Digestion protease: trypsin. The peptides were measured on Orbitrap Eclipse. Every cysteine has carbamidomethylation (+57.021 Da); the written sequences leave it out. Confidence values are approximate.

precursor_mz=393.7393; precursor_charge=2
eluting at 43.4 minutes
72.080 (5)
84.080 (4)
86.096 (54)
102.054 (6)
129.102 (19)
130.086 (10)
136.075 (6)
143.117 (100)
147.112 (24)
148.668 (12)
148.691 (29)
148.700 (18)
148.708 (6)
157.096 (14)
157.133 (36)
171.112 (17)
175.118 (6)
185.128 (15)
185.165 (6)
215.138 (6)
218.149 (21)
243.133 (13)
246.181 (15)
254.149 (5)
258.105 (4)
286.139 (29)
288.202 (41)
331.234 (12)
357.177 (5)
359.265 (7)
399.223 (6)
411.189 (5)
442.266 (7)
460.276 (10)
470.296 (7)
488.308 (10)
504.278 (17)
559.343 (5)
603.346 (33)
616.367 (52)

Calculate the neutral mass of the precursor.
785.464 Da, calculated as (m/z − 1.00728) × 2.

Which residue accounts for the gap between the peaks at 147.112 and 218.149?
It works out to 71.037, which fits alanine (A) (residue mass 71.037).

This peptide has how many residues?
It has 8 residues.

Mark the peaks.
143.117 is a2; 86.096 is imm. L/I; 616.367 is y6; 157.133 is int. IA-CO; 286.139 is int. GVE; 147.112 is y1; 218.149 is y2; 129.102 is y1-H2O; 171.112 is b2; 185.128 is int. IA; 157.096 is int. GV; 243.133 is int. EI; 331.234 is y3; 460.276 is y4; 130.086 is y1-NH3; 442.266 is y4-H2O; 399.223 is int. LGVE; 215.138 is int. EI-CO; 102.054 is imm. E; 72.080 is imm. V; 559.343 is y5; 84.080 is imm. K-NH3

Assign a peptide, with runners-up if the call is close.
#1 GLGVEIAK, probability 0.99

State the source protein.
Ubiquitin-like modifier-activating enzyme 1 (UBA1, P22314), residues 82 to 89.

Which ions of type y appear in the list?
y1, y2, y3, y4, y5 and y6.